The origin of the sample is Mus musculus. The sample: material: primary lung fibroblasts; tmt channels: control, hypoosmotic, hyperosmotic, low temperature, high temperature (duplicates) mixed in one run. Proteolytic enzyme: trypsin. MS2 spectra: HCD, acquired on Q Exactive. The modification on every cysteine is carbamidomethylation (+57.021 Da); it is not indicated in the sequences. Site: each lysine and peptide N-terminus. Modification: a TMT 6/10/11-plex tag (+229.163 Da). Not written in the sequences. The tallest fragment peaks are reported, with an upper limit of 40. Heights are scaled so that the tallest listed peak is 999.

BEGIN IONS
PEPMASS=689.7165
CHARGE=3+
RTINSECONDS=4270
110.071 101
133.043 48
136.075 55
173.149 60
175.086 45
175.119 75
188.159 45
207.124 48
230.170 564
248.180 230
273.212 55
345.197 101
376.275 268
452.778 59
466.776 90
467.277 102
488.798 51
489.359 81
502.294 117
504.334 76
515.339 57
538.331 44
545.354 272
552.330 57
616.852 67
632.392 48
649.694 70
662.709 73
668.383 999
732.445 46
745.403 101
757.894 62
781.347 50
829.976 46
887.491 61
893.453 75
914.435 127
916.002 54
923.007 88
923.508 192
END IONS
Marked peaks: 376.275: y1 +K; 489.359: y2 +L; 732.445: y4 +NE; 545.354: y5 2+ +K; 345.197: b1 +D; 914.435: b7-CH4SO; 668.383: parent-CH4SO 3+; 230.170: intact tag
Match: DNSGM[Oxidation]IDKNELK, 90%
PTMs: oxidation on M5
Formula: C79[13C]12H154N19[15N]3O29S
Calculated monoisotopic mass: 2066.1286 Da
Precursor error: -0.5 ppm
Taxon: Mus musculus